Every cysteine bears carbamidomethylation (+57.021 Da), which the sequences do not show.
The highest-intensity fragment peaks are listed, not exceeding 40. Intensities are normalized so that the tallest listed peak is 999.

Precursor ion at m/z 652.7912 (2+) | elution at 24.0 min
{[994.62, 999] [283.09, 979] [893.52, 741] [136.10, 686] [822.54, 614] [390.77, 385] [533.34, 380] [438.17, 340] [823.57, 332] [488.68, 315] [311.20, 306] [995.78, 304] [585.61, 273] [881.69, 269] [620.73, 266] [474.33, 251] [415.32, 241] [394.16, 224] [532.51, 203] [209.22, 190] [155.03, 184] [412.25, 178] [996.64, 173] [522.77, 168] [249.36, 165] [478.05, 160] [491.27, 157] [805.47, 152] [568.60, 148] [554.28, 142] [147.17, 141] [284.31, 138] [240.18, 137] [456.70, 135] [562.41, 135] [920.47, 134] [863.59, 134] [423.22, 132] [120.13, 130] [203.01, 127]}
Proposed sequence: YFTASDDDSKR
P(correct): 90%
Modifications: none; Cleavages seen: 3 of 10; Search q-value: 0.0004; From protein: Uncharacterized protein (DR_2563, Q9RRC9); Position in protein: 24-34; Precursor neutral mass: 1303.568 Da; Order not shown by the fragments: Y1-F2, S5-R11
Fragment annotation:
{[994.62, 999] [y9] [283.09, 979] [a2] [893.52, 741] [y8] [136.10, 686] [unknown] [822.54, 614] [y7] [390.77, 385] [unknown] [533.34, 380] [unknown] [438.17, 340] [unknown] [823.57, 332] [y7 13C] [488.68, 315] [unknown] [311.20, 306] [b2] [995.78, 304] [y9 13C] [585.61, 273] [unknown] [881.69, 269] [unknown] [620.73, 266] [unknown] [474.33, 251] [unknown] [415.32, 241] [unknown] [394.16, 224] [b3-H2O] [532.51, 203] [unknown] [209.22, 190] [unknown] [155.03, 184] [unknown] [412.25, 178] [b3] [996.64, 173] [unknown] [522.77, 168] [unknown] [249.36, 165] [unknown] [478.05, 160] [unknown] [491.27, 157] [unknown] [805.47, 152] [y7-NH3] [568.60, 148] [unknown] [554.28, 142] [unknown] [147.17, 141] [unknown] [284.31, 138] [unknown] [240.18, 137] [unknown] [456.70, 135] [unknown] [562.41, 135] [unknown] [920.47, 134] [unknown] [863.59, 134] [unknown] [423.22, 132] [unknown] [120.13, 130] [imm F] [203.01, 127] [unknown]}

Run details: Peptides were produced with trypsin as the protease. Fragmentation: HCD. Fragments were measured at unit resolution, so match them within 0.5 m/z.